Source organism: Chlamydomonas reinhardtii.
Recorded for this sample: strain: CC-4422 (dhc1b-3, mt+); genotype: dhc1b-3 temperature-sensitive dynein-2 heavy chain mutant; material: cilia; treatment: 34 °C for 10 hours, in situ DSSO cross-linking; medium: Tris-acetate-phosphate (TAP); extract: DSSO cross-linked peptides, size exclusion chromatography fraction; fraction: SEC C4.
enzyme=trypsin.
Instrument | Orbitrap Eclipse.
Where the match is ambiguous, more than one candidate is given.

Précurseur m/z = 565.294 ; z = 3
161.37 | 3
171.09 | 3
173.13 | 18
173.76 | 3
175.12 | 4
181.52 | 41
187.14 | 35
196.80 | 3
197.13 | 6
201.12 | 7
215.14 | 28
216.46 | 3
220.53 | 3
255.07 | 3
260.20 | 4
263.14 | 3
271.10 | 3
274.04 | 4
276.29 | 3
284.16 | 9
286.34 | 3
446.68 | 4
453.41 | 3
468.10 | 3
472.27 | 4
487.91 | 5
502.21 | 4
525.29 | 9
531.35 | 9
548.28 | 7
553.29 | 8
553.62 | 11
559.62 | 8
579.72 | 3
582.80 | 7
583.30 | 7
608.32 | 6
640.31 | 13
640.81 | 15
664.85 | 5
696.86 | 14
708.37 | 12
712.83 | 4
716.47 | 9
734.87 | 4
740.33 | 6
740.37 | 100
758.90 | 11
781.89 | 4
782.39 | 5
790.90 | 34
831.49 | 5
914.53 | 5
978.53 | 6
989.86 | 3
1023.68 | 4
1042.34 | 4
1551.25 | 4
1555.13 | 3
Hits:
1) ITSLDDAM(+15.99)DGKGLTIK, near certain
Chemical formula: C71H124N18O27S | Calculated mass: 1692.8604 Da | Cleavages seen: 11 of 15 | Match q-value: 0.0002 | Protein: Ion transport domain-containing protein (CHLRE_02g112200v5, A0A2K3E314) | Residues: 1048-1063 | Taxon: Chlamydomonas reinhardtii
Peak identities:
161.37 | 3 [unknown]
171.09 | 3 [unknown]
173.13 | 18 [int SL-CO]
173.76 | 3 [unknown]
175.12 | 4 [unknown]
181.52 | 41 [unknown]
187.14 | 35 [a2]
196.80 | 3 [unknown]
197.13 | 6 [b2-H2O]
201.12 | 7 [int SL]
215.14 | 28 [b2]
216.46 | 3 [unknown]
220.53 | 3 [unknown]
255.07 | 3 [unknown]
260.20 | 4 [y2]
263.14 | 3 [unknown]
271.10 | 3 [unknown]
274.04 | 4 [unknown]
276.29 | 3 [unknown]
284.16 | 9 [b3-H2O]
286.34 | 3 [unknown]
446.68 | 4 [unknown]
453.41 | 3 [unknown]
468.10 | 3 [unknown]
472.27 | 4 [unknown]
487.91 | 5 [unknown]
502.21 | 4 [unknown]
525.29 | 9 [y10++]
531.35 | 9 [y5]
548.28 | 7 [unknown]
553.29 | 8 [unknown]
553.62 | 11 [unknown]
559.62 | 8 [unknown]
579.72 | 3 [unknown]
582.80 | 7 [y11++]
583.30 | 7 [y11++ isotope]
608.32 | 6 [y12-CH4SO++]
640.31 | 13 [y12++]
640.81 | 15 [y12++ isotope]
664.85 | 5 [y13-CH4SO++]
696.86 | 14 [y13++]
708.37 | 12 [y14-CH4SO++]
712.83 | 4 [unknown]
716.47 | 9 [y7]
734.87 | 4 [unknown]
740.33 | 6 [unknown]
740.37 | 100 [y14++]
758.90 | 11 [y15-CH4SO++]
781.89 | 4 [y15-H2O++]
782.39 | 5 [y15-H2O++ isotope]
790.90 | 34 [y15++]
831.49 | 5 [y8]
914.53 | 5 [y9-CH4SO]
978.53 | 6 [y9]
989.86 | 3 [unknown]
1023.68 | 4 [unknown]
1042.34 | 4 [unknown]
1551.25 | 4 [unknown]
1555.13 | 3 [unknown]